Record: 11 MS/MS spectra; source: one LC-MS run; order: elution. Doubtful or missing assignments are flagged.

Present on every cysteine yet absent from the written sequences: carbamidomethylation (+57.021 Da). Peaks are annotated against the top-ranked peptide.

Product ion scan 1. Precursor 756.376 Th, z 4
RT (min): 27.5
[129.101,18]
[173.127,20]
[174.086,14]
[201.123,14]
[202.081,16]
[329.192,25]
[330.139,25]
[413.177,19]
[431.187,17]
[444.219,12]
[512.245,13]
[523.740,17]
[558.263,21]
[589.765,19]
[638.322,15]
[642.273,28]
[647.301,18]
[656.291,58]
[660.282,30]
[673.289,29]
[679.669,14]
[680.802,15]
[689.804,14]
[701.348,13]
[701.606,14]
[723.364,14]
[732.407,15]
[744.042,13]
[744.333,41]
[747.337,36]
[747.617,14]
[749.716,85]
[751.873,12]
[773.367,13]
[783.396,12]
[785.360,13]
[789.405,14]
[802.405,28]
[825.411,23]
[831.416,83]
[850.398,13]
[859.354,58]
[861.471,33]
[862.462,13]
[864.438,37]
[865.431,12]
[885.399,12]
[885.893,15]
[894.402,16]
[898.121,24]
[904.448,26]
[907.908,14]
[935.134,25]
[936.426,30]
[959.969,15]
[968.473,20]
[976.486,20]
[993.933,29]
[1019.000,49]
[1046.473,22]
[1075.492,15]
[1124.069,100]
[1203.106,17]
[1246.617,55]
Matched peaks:
y8 861.471
y9 +N[+0.9840] 976.486
y14++ 789.405
y16++ +TE 904.448
y17++ +Q 968.473
y18++ +T 1019.000
y18+++ 679.669
y20++ +PI 1124.069
y20+++ 749.716
y21+++ +T 783.396
y22++ +G 1203.106
y22+++ 802.405
y23++ +S 1246.617
y23+++ 831.416
y24+++ +V 864.438
y25+++ +T 898.121
b2 +NS 202.081
b3 +Q 330.139
b4 +T 431.187
y1-H2O 129.101
y2-NH3 201.123
y17-NH3++ 959.969
b4-H2O 413.177
b5-H2O 512.245
b7-H2O 656.291
a2 174.086
p-NH3++++ 751.873
Shortlist:
1) NSQTVSGTPITQTESKKEEN[+0.9840]ETISNVAK at M+1 (0.90)
Modified residues: deamidation on N20; Matched intensity: 53%; From protein: Transcription regulatory protein SNF2 (SNF2, P22082); Order not shown by the fragments: N1-S2, P9-I10, T13-E14, S15-E19, E21-K28

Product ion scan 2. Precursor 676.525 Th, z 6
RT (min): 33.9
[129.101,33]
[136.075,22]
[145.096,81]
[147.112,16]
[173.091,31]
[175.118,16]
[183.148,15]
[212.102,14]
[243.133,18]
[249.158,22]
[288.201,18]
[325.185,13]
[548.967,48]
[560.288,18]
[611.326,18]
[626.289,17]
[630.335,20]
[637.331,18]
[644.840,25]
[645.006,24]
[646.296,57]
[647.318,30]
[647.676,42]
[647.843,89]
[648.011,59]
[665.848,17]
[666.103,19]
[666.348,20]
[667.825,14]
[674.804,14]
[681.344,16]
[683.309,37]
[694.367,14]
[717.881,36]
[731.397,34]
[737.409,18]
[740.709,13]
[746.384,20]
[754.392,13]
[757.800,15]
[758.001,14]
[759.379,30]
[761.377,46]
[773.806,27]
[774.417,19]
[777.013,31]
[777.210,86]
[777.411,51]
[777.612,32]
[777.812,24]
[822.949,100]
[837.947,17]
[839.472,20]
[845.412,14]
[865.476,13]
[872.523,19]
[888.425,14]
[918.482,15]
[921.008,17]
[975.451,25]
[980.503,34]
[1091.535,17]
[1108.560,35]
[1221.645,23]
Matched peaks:
y1 +K 147.112
y6 737.409
y7 +Q 865.476
y8 +D 980.503
y9 +Q 1108.560
y10 +L 1221.645
y10++ 611.326
y12++ +NV 717.881
y13++ +L 774.417
y14++ +P 822.949
y14+++ 548.967
y16++ +PV 921.008
y22+++ 839.472
y34^6 647.676
b2 +TA 173.091
y1-H2O 129.101
y9-NH3 1091.535
b12-H2O++ 646.296
a2 145.096
internal PLN 325.185
imm Y 136.075
y34^6 isotope 647.843
y34^6 2nd isotope 648.011
Shortlist:
1) TAPNSNKTHTEQNNPPKPQKPVPLNVLQDQYKEGIK at M+1 (0.30)
2) TAPNSNKTHTEQNN[+0.9840]PPKPQKPVPLNVLQDQYKEGIK (0.15)
3) TAPNSNKTHTEQN[+0.9840]NPPKPQKPVPLNVLQDQYKEGIK (0.15)
4) TAPNSN[+0.9840]KTHTEQNNPPKPQKPVPLNVLQDQYKEGIK (0.10)

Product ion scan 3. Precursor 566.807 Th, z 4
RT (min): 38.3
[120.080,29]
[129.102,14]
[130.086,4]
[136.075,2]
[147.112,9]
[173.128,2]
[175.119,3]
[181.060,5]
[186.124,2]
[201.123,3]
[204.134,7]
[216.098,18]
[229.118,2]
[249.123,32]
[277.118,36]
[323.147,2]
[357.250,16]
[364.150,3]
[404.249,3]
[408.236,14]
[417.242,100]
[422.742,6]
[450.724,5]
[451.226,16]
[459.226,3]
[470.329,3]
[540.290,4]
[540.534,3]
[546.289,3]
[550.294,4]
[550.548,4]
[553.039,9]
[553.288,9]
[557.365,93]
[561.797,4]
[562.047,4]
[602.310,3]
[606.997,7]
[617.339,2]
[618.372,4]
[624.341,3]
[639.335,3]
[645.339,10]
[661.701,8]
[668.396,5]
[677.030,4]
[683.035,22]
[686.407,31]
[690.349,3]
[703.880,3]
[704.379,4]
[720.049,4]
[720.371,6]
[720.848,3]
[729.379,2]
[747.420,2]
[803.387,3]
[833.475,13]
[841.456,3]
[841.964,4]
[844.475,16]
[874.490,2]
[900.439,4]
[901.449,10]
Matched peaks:
y1 +K 147.112
y2 +G 204.134
y4 +SI 404.249
y7 +ETL 747.420
y8 +P 844.475
y8++ 422.742
y13++ 703.880
y15++ +FK 841.456
y16+++ +H 606.997
y17+++ +D 645.339
y18+++ +I 683.035
b2 +SQ 216.098
y1-H2O 129.102
y1-NH3 130.086
y2-H2O 186.124
p-H2O++++ 561.797
p-NH3++++ 562.047
imm F 120.080
y13++ isotope 704.379
y15++ isotope 841.964
Shortlist:
1) SQIDHFKSM[+15.9949]LSKPETLSIGK at M+2 (0.99)
Modified residues: oxidation on M9; Matched intensity: 26%; From protein: SWI/SNF complex subunit SWI3 (SWI3, P32591); Order not shown by the fragments: S1-Q2, F6-K7, S8-K12, E14-L16, S17-I18

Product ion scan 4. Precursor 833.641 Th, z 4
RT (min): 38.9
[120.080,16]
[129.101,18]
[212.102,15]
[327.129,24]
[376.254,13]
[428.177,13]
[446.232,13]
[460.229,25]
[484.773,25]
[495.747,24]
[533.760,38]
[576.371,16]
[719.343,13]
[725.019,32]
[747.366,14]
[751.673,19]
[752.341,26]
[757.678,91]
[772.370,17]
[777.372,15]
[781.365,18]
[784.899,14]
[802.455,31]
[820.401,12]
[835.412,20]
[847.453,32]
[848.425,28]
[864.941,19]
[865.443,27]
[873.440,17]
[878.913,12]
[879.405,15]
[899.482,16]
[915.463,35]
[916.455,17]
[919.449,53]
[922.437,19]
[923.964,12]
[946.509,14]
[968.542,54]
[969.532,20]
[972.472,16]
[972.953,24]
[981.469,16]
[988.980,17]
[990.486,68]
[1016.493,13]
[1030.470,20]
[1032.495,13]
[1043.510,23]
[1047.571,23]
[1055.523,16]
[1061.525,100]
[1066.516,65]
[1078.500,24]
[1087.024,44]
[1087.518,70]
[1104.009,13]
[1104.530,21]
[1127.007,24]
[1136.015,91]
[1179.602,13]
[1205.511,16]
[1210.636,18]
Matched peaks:
y3 +KTK 376.254
y5 +SL 576.371
y7 +PE 802.455
y9 +PS[+79.9663] 1066.516
y9++ 533.760
y10 +L 1179.602
y16++ 878.913
y17++ +S 922.437
y18++ +T 972.953
y19++ +D 1030.470
y21++ +PN 1136.015
y21+++ 757.678
y22+++ +A 781.365
b7 848.425
b8 +A 919.449
b8++ 460.229
b9 +A 990.486
b9++ 495.747
b10 +A 1061.525
y1-H2O 129.101
y9-H3PO4 968.542
y9-H3PO4++ 484.773
y13-H2O++ 747.366
y17-H3PO4++ 873.440
y18-H3PO4++ 923.964
y19-H3PO4++ 981.469
y21-H3PO4++ 1087.024
y21-CH4SO++ 1104.009
y21-H2O++ 1127.007
b9-H2O 972.472
b10-H2O 1043.510
internal PN 212.102
internal PND 327.129
internal PNDT 428.177
imm F 120.080
y21-H3PO4++ isotope 1087.518
Shortlist:
1) VNTKEEFAAAPNDTSSGTNAM[+15.9949]LPS[+79.9663]PESLKTK (0.90)
Modified residues: oxidation on M21 and phosphorylation on S24; Matched intensity: 68%; From protein: SWI/SNF chromatin-remodeling complex subunit SNF5 (SNF5, P18480); Order not shown by the fragments: V1-F7, P11-N12, S16-M21, P23-S24, P25-E26, S27-L28, K29-K31

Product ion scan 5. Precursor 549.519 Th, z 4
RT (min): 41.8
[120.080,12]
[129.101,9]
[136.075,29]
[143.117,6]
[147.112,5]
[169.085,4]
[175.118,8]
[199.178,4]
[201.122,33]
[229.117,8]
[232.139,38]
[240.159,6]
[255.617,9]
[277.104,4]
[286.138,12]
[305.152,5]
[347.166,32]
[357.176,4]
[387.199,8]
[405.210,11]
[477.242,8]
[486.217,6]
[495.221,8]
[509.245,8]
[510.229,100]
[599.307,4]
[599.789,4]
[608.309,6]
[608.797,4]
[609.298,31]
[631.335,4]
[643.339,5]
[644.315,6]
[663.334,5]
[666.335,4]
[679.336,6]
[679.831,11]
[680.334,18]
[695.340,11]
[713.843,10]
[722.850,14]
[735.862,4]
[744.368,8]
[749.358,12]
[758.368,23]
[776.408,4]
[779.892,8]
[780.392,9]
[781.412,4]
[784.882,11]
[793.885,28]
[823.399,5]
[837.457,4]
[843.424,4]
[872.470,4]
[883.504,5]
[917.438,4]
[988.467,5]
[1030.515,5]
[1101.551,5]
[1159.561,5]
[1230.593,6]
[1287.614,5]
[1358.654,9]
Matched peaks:
y1 +R 175.118
y2 +G 232.139
y3 +N[+0.9840] 347.166
y4 +Y 510.229
y4++ 255.617
y5 +V 609.298
y5++ 305.152
y6 +A 680.334
b2 +DI 229.117
b3 +G 286.138
b4 +A 357.176
b5 +E 486.217
b6 +L 599.307
b8 +KR 883.504
b12++ 679.336
b13++ +S 722.850
b14++ +A 758.368
b15++ +A 793.885
b16++ +V 843.424
b13-H2O++ 713.843
b14-H2O++ 749.358
b15-H2O++ 784.882
a2 201.122
internal AAVY 405.210
imm Y 136.075
Shortlist:
1) DIGAELKREESESAAVYN[+0.9840]GR (0.99)
Modified residues: deamidation on N18; Matched intensity: 66%; From protein: Transcription regulatory protein SNF2 (SNF2, P22082); Order not shown by the fragments: D1-I2, K7-R8, E9-E12

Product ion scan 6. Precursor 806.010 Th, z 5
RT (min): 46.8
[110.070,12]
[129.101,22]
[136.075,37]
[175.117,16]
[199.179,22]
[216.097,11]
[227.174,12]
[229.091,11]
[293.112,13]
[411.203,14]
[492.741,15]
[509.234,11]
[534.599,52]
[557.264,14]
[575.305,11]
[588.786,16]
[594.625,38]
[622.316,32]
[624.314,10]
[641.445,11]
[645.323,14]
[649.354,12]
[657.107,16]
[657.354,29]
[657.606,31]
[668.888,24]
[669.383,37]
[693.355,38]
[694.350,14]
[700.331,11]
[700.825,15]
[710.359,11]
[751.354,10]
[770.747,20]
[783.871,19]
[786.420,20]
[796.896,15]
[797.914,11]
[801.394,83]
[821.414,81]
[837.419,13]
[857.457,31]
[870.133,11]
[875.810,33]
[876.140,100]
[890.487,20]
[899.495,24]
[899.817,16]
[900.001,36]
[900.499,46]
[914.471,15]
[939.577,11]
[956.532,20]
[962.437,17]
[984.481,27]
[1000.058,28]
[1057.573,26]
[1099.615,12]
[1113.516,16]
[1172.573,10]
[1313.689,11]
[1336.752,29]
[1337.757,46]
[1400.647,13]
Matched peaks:
y1 +R 175.117
y5 641.445
y8 +PSN 939.577
y12 1337.757
y12++ 669.383
y16++ 900.001
y17++ +L 956.532
y18++ +S 1000.058
y25++ 1313.689
y25+++ 876.140
y26+++ +A 899.817
b4 509.234
b5 +L 622.316
b6 +A 693.355
b7 +Q 821.414
b8 +Y 984.481
b8++ 492.741
b9 +E 1113.516
b9++ 557.264
b12++ +SQA 700.331
internal LL-CO 199.179
internal SQ 216.097
internal LL 227.174
internal YE 293.112
imm H 110.070
imm Y 136.075
y16++ isotope 900.499
Shortlist:
1) HEELLAQYESQAPDGSASISLPNHIPSVN[+0.9840]PSNKPIKR at M+1 (0.40)
2) HEELLAQYESQ[+0.9840]APDGSASISLPNHIPSVN[+0.9840]PSNKPIKR (0.35)
3) HEELLAQYESQ[+0.9840]APDGSASISLPNHIPSVNPSN[+0.9840]KPIKR (0.05)
4) HEELLAQYESQ[+0.9840]APDGSASISLPN[+0.9840]HIPSVNPSNKPIKR (0.05)
From protein: SWI/SNF global transcription activator complex subunit SWP82 (SWP82, P43554)

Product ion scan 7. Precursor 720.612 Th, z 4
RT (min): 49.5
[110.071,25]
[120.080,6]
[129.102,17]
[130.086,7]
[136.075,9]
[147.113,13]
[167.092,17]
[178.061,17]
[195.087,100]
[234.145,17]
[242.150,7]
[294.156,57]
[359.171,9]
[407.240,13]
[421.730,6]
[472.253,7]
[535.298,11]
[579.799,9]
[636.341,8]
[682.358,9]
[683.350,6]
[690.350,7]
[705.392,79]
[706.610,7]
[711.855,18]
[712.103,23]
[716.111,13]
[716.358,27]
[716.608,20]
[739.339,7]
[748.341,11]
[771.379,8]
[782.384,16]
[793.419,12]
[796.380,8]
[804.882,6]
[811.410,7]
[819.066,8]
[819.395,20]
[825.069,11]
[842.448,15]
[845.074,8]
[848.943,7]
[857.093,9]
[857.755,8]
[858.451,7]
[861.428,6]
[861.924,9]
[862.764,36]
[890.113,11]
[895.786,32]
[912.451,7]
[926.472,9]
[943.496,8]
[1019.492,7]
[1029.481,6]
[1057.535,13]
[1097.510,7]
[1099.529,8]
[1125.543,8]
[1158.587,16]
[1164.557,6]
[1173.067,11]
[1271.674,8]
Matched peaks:
y1 +K 147.113
y2 +S 234.145
y6 705.392
y7 +H 842.448
y7++ 421.730
y8 +T 943.496
y8++ 472.253
y9 +N 1057.535
y10 +T 1158.587
y10++ 579.799
y11 +L 1271.674
y11++ 636.341
y14++ +NSL 793.419
y17+++ +W[+31.9898]HQ 690.350
y18++ +E 1099.529
y19++ +F 1173.067
y19+++ 782.384
y20+++ +Q 825.069
y21+++ +L 862.764
y22+++ +V 895.786
b2 +GH 195.087
b3 +V 294.156
b4 +L 407.240
b5 +Q 535.298
b7 +FE 811.410
b8 +W[+31.9898] 1029.481
b12++ 748.341
b13++ +L 804.882
b14++ +L 861.428
b17++ +TNT 1019.492
b21+++ 845.074
y1-H2O 129.102
y1-NH3 130.086
y8-NH3 926.472
y15-NH3++ 848.943
y19-NH3++ 1164.557
b12-H2O++ 739.339
a2 167.092
p-H2O++++ 716.111
p-NH3++++ 716.358
internal LQ 242.150
internal PNF 359.171
imm H 110.071
imm F 120.080
p-NH3++++ isotope 716.608
b14++ isotope 861.924
Shortlist:
1) GHVLQFEW[+31.9898]HQNSLLTNTHPNFLSK (0.90)
Modified residues: dioxidation on W8; Matched intensity: 80%; From protein: Transcription regulatory protein SNF2 (SNF2, P22082); Order not shown by the fragments: G1-H2, H9-Q10, N11-S12, P19-F21

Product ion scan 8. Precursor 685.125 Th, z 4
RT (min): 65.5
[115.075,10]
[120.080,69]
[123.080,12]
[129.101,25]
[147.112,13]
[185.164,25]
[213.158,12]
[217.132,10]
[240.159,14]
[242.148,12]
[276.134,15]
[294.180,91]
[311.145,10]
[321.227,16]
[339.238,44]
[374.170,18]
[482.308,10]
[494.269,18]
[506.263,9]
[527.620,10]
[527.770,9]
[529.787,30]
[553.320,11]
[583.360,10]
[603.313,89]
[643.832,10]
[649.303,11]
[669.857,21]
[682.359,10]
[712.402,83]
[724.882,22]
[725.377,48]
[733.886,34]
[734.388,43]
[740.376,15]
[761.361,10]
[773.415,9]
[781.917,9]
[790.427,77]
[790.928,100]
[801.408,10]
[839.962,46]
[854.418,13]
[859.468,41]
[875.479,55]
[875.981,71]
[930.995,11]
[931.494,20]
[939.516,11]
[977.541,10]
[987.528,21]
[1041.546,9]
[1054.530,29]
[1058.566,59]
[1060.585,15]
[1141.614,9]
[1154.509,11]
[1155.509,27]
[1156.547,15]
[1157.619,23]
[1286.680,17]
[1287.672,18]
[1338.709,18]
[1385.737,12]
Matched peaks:
y12++ 734.388
y13++ +I 790.928
y13+++ 527.620
y15++ +AV 875.981
b3 +KPI 339.238
b5 +PF 583.360
b6 +E 712.402
b7 +F 859.468
b8 +Q 987.528
b8++ 494.269
b9 +A 1058.566
b9++ 529.787
y3-NH3++ 217.132
y12-H2O++ 725.377
y13-H2O++ 781.917
y16-H2O++ 930.995
y16-NH3++ 931.494
b3-H2O 321.227
b9-NH3 1041.546
internal VI-CO 185.164
internal VI 213.158
internal FQ 276.134
internal PFE 374.170
imm F 120.080
Shortlist:
1) KPIPFEFQAVIQ[+0.9840]KSINHPPDFKR (0.50)
2) KPIPFEFQAVIQKSINHPPDFKR at M+1 (0.30)
3) KPIPFEFQAVIQKSIN[+0.9840]HPPDFKR (0.05)
From protein: Transcription regulatory protein SNF2 (SNF2, P22082)

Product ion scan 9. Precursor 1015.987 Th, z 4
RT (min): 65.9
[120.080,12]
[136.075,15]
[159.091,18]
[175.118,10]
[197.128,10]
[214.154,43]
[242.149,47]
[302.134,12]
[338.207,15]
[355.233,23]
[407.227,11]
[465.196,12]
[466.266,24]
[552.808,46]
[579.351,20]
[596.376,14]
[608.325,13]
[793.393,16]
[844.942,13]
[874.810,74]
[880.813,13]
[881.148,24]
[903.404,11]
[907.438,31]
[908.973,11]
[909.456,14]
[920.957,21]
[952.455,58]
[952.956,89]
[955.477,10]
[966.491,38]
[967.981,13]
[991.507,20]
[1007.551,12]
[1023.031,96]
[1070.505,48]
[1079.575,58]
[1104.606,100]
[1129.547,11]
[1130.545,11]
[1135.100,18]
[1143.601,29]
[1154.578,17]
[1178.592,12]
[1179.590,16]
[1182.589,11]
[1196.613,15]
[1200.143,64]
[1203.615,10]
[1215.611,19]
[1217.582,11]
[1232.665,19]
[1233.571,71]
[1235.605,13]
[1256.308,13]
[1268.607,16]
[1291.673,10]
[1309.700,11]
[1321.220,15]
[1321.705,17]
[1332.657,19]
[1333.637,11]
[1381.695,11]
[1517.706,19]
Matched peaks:
y1 +R 175.118
y6 793.393
y7 +N 907.438
y8 +Y 1070.505
y9 +Y 1233.571
y12 +GQV 1517.706
b3 +TAE 302.134
b4 +Y 465.196
b9 991.507
b10 +Y 1154.578
b11 +N 1268.607
b12 +I 1381.695
imm F 120.080
imm Y 136.075
imm W 159.091
Shortlist:
1) TAEYIADKVYNISNDPDDAFWLGQVYYNNNQYVR at M+2 (0.80)
2) TAEYIADKVYNISN[+0.9840]DPDDAFWLGQVYYNNNQYVR at M+1 (0.10)
From protein: Anaphase-promoting complex subunit CDC16 (CDC16, P09798)

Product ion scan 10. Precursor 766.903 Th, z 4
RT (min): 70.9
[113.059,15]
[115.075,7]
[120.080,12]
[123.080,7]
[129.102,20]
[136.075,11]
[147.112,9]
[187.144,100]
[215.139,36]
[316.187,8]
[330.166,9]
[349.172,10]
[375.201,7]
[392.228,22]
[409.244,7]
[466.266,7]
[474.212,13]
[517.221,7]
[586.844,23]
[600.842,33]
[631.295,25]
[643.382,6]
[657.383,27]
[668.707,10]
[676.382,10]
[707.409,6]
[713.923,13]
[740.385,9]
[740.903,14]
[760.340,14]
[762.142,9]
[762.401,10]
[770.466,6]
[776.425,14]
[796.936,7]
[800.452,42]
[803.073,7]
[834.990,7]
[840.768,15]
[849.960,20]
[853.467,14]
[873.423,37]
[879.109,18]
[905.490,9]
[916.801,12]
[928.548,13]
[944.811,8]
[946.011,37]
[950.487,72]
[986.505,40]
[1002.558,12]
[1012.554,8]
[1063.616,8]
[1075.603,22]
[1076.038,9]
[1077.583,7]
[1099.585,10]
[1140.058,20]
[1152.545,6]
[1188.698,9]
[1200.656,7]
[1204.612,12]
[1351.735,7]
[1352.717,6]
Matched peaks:
y1 +K 147.112
y3 +SD 349.172
y7 800.452
y8 +K 928.548
y10 +LF 1188.698
y11++ +Y 676.382
y12++ +E 740.903
y13++ +A 776.425
y14++ +F 849.960
y18++ 1140.058
y19+++ +K 803.073
y20+++ +L 840.768
y21+++ +D 879.109
y22+++ +L 916.801
y23+++ +T 950.487
b2 +TL 215.139
b3 +T 316.187
b6 +LDL 657.383
y1-H2O 129.102
y16-H2O++ 986.505
a2 187.144
p-H2O++++ 762.142
internal TLD 330.166
imm F 120.080
imm Y 136.075
Shortlist:
1) TLTLDLKECYQFAEYLFKPQLISDK at M+1 (0.98)
Modified residues: only the fixed ones; Matched intensity: 54%; From protein: Actin-related protein 7 (ARP7, Q12406); Order not shown by the fragments: T1-L2, E8-Q11, L16-F17, P19-I22, S23-D24

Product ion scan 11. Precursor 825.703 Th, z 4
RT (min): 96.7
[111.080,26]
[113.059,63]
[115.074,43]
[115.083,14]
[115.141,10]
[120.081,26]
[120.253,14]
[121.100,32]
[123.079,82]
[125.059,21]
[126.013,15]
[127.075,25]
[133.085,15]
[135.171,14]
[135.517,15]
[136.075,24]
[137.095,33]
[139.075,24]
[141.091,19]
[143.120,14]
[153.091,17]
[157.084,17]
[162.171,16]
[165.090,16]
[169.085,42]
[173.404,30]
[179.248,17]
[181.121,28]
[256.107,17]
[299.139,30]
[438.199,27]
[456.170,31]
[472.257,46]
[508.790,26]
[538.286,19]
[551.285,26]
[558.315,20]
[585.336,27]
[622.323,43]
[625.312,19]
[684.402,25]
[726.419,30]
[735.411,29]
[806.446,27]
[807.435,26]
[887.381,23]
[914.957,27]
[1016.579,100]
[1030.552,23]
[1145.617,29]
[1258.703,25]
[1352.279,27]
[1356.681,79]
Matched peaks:
y4 438.199
y5 +L 551.285
y6 +A 622.323
y7 +I 735.411
y8 +A 806.446
y10 +PL 1016.579
y10++ 508.790
y11 +E 1145.617
y12 +I 1258.703
b3 +YYE 456.170
b11 1356.681
a2 299.139
internal PVFQ 472.257
internal PVFQI 585.336
internal PVFQIV 684.402
imm F 120.081
imm Y 136.075
Shortlist:
1) YYELAFDKLNVPVFQIVIEPLAIALSM[+15.9949]GK at M+2 (0.70)
2) YYELAFDKLNVPVFQ[+0.9840]IVIEPLAIALSM[+15.9949]GK at M+1 (0.15)
From protein: Actin-related protein 7 (ARP7, Q12406)

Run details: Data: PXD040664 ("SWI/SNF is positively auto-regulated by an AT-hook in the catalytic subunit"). The material is from Saccharomyces cerevisiae. The study examines how the AT-hook in the catalytic subunit Snf2 regulates yeast SWI/SNF chromatin remodeling activity. Here, purified yeast SWI/SNF bound to nucleosomes was chemically crosslinked and analysed by crosslinking mass spectrometry to map contacts of the AT-hook with the SnAC and ATPase domains and with histones. The proteins underwent trypsin digestion. For these measurements the instrument was LTQ Orbitrap Elite and fragmentation was done by HCD.